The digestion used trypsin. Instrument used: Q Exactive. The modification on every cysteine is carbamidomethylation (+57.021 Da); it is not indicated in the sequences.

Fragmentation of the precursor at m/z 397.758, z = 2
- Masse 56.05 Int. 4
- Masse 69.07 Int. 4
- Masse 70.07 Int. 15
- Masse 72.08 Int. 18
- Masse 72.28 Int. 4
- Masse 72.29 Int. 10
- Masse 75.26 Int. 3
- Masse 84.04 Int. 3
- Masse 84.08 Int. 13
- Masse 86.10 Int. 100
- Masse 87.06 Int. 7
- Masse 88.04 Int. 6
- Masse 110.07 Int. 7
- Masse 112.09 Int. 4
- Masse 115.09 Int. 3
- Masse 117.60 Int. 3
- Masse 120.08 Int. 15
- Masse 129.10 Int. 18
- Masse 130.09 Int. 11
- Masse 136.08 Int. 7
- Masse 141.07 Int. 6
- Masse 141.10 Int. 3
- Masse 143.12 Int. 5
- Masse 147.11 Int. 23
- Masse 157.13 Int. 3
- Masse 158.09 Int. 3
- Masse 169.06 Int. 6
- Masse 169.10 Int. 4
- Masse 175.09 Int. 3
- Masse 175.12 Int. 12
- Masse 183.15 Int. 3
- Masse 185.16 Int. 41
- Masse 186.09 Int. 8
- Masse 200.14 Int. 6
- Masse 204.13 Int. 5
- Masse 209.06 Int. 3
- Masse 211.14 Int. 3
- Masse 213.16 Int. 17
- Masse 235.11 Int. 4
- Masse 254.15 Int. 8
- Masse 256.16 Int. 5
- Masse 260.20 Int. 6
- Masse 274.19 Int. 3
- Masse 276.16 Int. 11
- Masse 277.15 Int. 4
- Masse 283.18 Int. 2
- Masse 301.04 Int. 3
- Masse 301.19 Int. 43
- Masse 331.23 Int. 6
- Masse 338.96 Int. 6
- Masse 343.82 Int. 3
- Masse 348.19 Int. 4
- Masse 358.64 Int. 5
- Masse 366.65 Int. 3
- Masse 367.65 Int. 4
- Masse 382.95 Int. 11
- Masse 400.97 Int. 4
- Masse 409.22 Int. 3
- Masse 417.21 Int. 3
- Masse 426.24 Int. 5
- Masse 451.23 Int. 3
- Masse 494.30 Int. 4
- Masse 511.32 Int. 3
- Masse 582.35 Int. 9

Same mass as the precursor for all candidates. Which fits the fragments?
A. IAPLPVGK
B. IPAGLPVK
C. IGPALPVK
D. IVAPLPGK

IVAPLPGK (D). Matches (b and y ions) = 2 for A, 2 for B, 1 for C and 6 for D.

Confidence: 98%
Fragment matches: 147.11 y1, 204.13 y2, 301.19 y3, 511.32 y5, 256.16 y5++, 213.16 b2, 129.10 y1-H2O, 130.09 y1-NH3, 283.18 y3-H2O, 494.30 y5-NH3, 185.16 a2, 141.10 int(AP-CO), 169.10 int(AP), 183.15 int(PL-CO), 211.14 int(PL), 70.07 imm(P), 72.08 imm(V), 84.08 imm(K-NH3), 86.10 imm(L/I)